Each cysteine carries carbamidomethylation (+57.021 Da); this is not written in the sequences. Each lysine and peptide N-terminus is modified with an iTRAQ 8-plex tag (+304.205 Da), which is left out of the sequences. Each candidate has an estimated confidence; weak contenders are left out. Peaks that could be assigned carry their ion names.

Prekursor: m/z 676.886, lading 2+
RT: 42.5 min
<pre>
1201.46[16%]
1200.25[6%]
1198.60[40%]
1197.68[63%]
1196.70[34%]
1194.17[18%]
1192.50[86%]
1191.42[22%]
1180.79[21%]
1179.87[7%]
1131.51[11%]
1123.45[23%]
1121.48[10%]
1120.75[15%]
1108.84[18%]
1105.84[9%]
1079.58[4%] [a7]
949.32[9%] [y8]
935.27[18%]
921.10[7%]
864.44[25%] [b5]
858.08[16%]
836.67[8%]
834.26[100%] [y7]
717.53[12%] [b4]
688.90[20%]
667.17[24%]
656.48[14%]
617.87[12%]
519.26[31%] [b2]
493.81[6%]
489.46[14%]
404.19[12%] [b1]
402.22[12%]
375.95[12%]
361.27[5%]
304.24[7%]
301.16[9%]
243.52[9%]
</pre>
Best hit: VDVVFGWAR
How sure: strong, 95%
Chemical formula: C57[13C]7H97N16[15N]O15 | Intensity explained: 25% | Precursor neutral mass: 1351.757 Da | Stretches of unproven order: G6-R9

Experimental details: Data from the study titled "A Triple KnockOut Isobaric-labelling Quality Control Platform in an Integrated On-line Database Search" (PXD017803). This one is from Saccharomyces cerevisiae. Proteolysis: trypsin. Fragmentation by CID. Expect fragment mass errors of up to 0.5 m/z.